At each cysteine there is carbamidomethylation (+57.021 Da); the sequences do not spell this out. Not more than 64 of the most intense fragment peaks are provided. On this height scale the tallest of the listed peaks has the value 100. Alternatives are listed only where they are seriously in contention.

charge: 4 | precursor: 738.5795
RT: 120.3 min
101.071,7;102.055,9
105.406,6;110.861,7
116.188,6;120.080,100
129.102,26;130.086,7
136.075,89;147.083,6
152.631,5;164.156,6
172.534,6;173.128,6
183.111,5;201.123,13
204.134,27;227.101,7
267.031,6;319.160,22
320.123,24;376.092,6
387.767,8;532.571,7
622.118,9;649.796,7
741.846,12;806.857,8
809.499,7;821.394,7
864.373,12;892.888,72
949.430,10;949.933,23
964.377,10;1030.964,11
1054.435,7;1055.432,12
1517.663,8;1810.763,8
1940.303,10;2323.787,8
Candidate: DGFVDLDEYIGDMYRPEDYPELDGK - strong, 90%
Molecular formula: C131H187N29O47S; Monoisotopic mass: 2950.2855 Da; Explained intensity: 67%; Cleavages seen: 9 of 24; Species: Brugia malayi; Order not fixed by the main ion series: D1-F3, V4-E8, M13-D18, Y19-L22, G24-K25
Matched peaks: 120.080 = imm(F), 136.075 = imm(Y), 892.888 = y(15)^2, 204.134 = y(2), 129.102 = y(1)-H2O, 320.123 = b(3), 319.160 = y(3), 864.373 = y(14)^2, 1030.964 = y(17)^2, 949.430 = y(16)^2, 102.055 = imm(E), 806.857 = y(13)^2, 821.394 = y(7), 130.086 = y(1)-NH3, 1054.435 = b(9), 227.101 = internal-PE

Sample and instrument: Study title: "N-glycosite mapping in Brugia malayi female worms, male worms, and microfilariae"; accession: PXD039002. The sample was obtained from Brugia malayi. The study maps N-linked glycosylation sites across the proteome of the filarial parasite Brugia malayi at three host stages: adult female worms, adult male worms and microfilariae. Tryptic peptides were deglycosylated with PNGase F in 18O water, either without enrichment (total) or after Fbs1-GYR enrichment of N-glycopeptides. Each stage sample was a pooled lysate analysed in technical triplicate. Experimental condition: material: whole worms; time: adult female; treatment: PNGase F deglycosylation in 18O water; extract: total tryptic peptides (no enrichment). The digestion used trypsin. Fragment spectra were generated by HCD and measured on Q Exactive.